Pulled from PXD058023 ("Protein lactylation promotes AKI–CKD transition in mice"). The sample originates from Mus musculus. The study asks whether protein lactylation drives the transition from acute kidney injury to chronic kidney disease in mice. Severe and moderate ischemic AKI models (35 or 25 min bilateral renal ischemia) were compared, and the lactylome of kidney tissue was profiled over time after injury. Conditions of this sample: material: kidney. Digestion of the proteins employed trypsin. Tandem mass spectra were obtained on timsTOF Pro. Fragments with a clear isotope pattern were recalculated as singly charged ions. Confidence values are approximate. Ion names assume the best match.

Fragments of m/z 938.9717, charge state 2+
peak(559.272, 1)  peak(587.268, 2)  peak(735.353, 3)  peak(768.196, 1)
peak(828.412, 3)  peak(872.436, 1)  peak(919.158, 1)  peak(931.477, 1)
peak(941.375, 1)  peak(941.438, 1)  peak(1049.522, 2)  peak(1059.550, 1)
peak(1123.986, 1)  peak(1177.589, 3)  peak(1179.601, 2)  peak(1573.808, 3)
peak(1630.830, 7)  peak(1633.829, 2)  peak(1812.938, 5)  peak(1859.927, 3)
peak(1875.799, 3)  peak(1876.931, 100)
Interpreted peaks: precursor (1876.931), y13 (1630.830), y9 (1177.589), y12 (1573.808), b7 (828.412), y8 (1049.522), b5 (587.268), a5 (559.272)
Match: M(ox)VGPWIQTK(hib)MEEIGR (40%); or none of these (60%)